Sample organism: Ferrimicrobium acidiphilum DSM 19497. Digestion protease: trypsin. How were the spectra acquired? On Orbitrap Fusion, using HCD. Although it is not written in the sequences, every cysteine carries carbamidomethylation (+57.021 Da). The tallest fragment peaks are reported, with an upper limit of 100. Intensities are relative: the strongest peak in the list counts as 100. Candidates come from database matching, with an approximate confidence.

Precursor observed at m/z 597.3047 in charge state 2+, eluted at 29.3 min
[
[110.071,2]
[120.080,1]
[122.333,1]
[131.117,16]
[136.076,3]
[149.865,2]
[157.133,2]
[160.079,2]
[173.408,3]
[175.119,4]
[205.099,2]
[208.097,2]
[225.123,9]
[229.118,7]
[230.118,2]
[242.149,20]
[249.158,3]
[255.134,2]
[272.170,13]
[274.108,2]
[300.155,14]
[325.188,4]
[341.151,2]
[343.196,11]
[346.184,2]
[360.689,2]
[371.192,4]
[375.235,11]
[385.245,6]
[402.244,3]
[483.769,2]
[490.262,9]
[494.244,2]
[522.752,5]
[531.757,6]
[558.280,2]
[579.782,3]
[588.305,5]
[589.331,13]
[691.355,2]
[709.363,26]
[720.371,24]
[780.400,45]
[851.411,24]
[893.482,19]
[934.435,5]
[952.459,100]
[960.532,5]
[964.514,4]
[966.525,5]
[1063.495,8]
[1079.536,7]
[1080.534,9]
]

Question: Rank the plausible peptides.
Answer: LQTMMVDSIR
Certainty: very strong
Alternative assignments: none

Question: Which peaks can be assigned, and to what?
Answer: 952.459 y8, 851.411 y7, 720.371 y6, 242.149 b2, 589.331 y5, 375.235 y3, 343.196 b3, 490.262 y4, 225.123 b2-NH3, 1063.495 y9-NH3, 531.757 y9-H2O²⁺, 588.305 parent-H2O²⁺, 175.119 y1, 325.188 b3-H2O, 360.689 y6²⁺

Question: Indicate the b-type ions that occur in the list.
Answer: b2 and b3.

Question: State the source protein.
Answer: Protoporphyrinogen oxidase (hemY, A0A0D8FXA6), residues 39 to 48.